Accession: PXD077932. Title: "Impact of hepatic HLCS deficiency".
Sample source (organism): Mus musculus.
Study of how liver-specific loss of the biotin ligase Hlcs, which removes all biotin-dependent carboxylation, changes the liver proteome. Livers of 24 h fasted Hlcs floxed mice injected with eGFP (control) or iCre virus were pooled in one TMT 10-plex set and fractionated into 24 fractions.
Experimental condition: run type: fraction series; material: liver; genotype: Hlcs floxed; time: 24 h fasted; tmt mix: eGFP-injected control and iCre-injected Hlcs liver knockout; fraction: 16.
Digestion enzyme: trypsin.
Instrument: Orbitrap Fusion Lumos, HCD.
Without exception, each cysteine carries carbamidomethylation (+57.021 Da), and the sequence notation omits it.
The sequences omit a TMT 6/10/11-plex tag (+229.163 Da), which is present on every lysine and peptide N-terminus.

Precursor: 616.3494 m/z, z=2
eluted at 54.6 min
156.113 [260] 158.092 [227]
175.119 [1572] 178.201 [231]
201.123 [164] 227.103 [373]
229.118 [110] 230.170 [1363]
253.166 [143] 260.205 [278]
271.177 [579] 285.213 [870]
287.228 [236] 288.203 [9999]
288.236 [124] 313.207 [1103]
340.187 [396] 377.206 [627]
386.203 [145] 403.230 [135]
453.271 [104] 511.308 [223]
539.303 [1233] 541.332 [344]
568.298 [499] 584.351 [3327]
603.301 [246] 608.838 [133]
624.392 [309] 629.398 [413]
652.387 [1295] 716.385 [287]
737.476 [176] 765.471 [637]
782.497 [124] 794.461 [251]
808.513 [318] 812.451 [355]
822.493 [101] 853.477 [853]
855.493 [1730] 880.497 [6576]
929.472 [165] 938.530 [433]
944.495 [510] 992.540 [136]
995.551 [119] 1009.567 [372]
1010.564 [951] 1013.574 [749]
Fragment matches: 175.119 [y1 +R], 288.203 [y2 +I], 403.230 [y3 +D], 629.398 [y5 +LI], 855.493 [y7 +PE], 377.206 [b1 +M(ox)], 603.301 [b3 +PE], 716.385 [b4 +L], 944.495 [b6 +ID], 158.092 [y1-NH3], 271.177 [y2-NH3], 386.203 [y3-NH3], 539.303 [b3-CH4SO], 652.387 [b4-CH4SO], 765.471 [b5-CH4SO], 880.497 [b6-CH4SO], 584.351 [parent-CH4SO++], 340.187 [internal PEL], 453.271 [internal PELI], 568.298 [internal PELID], 230.170 [whole tag]
Assignment: M(ox)PELIDIR
ID confidence: 99%
Precursor error: -0.2 ppm
Share of listed intensity explained: 76%
Cleavages seen: 6 of 7
Measured neutral mass: 1230.684 Da
Residues whose order the peaks leave open: P2-E3